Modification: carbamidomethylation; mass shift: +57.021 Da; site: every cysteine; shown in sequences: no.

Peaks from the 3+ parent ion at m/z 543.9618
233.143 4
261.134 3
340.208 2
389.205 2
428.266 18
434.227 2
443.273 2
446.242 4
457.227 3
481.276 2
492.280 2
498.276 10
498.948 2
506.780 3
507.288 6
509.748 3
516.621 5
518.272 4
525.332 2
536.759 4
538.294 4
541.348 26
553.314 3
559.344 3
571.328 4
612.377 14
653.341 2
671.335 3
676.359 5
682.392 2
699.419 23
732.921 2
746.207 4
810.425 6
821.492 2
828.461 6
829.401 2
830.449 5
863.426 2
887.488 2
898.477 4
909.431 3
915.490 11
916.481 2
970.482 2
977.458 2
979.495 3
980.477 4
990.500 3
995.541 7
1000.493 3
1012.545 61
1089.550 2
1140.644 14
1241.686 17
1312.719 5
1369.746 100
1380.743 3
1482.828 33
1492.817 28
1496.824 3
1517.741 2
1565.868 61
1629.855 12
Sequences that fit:
#1 M(ox)LGATKPSESALGT(-h2o)IR 85%
Modifications: oxidation on M1 and dehydration on T14
Elemental formula: C69H120N20O23S
Theoretical neutral mass: 1628.8556 Da
Mass error: +4.9 ppm
Matched intensity: 59%
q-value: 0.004
From protein: Nucleoside diphosphate kinase (AM587_10009963, W2IY18)
Neutral mass: 1628.864 Da
Residues whose order the peaks leave open: G13-R16
Matched peaks:
428.266 → y4
457.227 → b9-H2O^2+
506.780 → y10^2+
509.748 → b10^2+
536.759 → b11-NH3^2+
541.348 → y5
612.377 → y6
682.392 → y7-NH3
699.419 → y7
732.921 → y15-H2O^2+
828.461 → y8
898.477 → y9-NH3
915.490 → y9
1012.545 → y10
1140.644 → y11
1241.686 → y12
1312.719 → y13
1369.746 → y14
1482.828 → y15

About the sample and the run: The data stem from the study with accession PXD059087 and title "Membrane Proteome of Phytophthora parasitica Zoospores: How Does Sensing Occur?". The biological source of the sample is Phytophthora nicotianae. Recorded for this sample: material: zoospore flagella membrane fraction; time: zoospore stage; medium: V8 liquid medium, then 2% water agar for 7 days, zoospores released in water; extract: membrane-enriched (Mem-PER), SDS-PAGE gel band in-gel tryptic digest. Proteolytic enzyme: trypsin. Instrument used: timsTOF Pro.